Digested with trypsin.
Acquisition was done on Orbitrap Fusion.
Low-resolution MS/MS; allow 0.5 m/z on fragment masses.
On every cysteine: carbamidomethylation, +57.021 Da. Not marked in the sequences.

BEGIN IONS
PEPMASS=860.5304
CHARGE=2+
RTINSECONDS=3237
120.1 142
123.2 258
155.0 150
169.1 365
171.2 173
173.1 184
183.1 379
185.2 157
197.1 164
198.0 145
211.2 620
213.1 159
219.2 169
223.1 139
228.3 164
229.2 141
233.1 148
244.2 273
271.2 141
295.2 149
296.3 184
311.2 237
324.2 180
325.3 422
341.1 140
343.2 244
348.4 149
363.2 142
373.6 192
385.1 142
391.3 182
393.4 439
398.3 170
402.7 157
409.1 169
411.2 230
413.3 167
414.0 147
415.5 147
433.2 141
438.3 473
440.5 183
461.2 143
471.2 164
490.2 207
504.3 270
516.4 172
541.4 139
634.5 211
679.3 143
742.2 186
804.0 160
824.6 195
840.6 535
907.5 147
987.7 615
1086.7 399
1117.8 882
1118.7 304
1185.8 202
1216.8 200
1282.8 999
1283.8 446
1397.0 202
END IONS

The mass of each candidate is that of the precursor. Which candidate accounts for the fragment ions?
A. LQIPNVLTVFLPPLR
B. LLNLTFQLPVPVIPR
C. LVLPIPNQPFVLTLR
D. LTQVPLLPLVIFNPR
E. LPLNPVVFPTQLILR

E

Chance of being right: 0.99
Interpreted peaks:
y7: 840.6
y8 +F: 987.7
y9 +V: 1086.7
y10 +V: 1185.8
y11 +P: 1282.8
y12 +N: 1397.0
y14 2+ +PL: 804.0
b2 +LP: 211.2
b3 +L: 324.2
b4 +N: 438.3
b6 +PV: 634.5
y2-NH3: 271.2
a2: 183.1
a3: 296.3
imm(F): 120.1
y11 isotope: 1283.8